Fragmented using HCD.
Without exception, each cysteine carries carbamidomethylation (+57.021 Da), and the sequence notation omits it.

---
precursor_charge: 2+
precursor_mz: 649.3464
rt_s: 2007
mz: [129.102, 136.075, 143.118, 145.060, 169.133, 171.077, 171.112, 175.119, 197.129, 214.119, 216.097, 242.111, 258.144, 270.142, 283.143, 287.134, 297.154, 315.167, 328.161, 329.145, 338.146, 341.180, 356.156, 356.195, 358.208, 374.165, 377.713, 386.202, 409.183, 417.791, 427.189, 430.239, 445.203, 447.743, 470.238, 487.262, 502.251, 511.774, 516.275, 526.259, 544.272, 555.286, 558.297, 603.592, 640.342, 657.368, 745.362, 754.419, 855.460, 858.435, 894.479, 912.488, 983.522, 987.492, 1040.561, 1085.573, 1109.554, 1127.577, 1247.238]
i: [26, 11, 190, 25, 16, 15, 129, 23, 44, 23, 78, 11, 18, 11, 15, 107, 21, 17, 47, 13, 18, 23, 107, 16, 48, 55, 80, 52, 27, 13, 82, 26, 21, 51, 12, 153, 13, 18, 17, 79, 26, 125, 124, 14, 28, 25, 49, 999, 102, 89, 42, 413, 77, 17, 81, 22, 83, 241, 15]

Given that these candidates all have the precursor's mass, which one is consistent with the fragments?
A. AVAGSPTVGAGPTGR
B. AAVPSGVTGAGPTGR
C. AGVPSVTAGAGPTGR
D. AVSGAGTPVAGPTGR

D

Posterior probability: 0.99
Marked peaks: a2 (143.118), SG internal (145.060), PV-CO internal (169.133), b2 (171.112), y1 (175.119), PV internal (197.129), SGA internal (216.097), b3 (258.144), GAGT internal (287.134), b4-H2O (297.154), b4 (315.167), a5 (358.208), y8++ (377.713), b5 (386.202), y4 (430.239), y10-H2O++ (447.743), y5-NH3 (470.238), y5 (487.262), y12-H2O++ (511.774), a7 (516.275), b7-H2O (526.259), b7 (544.272), y13-H2O++ (555.286), y6 (558.297), p-H2O++ (640.342), y7 (657.368), y8 (754.419), y9 (855.460), y10-H2O (894.479), y10 (912.488), y11 (983.522), y13-H2O (1109.554), y13 (1127.577)